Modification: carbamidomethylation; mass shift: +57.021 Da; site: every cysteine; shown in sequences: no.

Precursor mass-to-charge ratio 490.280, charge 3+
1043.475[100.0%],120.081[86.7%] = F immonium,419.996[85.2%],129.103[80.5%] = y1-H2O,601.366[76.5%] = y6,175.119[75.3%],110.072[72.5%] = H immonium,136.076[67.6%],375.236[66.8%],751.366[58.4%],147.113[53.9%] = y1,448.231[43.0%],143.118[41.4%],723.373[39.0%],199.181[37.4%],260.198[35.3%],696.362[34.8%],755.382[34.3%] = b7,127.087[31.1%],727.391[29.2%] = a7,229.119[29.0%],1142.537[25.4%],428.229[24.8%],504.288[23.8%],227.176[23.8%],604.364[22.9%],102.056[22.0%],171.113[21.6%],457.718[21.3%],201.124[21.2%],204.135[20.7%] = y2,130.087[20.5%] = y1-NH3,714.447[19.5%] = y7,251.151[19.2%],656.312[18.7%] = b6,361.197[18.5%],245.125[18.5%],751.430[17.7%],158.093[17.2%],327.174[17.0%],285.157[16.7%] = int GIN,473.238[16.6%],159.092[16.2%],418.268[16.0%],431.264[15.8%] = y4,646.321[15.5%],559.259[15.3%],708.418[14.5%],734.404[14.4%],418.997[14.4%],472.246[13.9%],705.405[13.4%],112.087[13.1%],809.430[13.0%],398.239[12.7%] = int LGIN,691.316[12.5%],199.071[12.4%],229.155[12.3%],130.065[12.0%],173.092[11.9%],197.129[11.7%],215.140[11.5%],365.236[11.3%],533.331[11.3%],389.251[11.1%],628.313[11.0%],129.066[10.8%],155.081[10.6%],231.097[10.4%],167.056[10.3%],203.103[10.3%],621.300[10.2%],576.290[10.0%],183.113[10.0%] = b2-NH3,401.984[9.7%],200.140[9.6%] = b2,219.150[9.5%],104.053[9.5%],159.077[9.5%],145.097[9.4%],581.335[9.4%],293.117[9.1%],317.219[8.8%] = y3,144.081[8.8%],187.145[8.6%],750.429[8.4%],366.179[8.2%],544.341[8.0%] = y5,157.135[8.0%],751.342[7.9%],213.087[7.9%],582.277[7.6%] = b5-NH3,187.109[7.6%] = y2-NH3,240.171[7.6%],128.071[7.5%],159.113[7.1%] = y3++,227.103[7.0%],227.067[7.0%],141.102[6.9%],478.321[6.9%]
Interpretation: KAHFDGVLGINIGK
How sure: 0.99
Competing matches: n/a
Chemical formula: C67H109N19O18
Calculated mass: 1467.8198 Da
Protein match: Dihydroorotate dehydrogenase (quinone) (pyrD, A0A4Q2E839)
Location: 129-142
Measured neutral mass: 1467.818 Da
Order not fixed by the main ion series: K1-A2, H3-G6

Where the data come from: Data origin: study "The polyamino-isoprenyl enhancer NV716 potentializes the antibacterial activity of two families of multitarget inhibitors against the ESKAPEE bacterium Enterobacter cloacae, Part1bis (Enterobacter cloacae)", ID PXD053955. The material is from Enterobacter cloacae. Digestion was done with trypsin. Source instrument: Q Exactive Plus. The peak lists were processed by MaxQuant, which moves fragments of known charge to their 1+ m/z.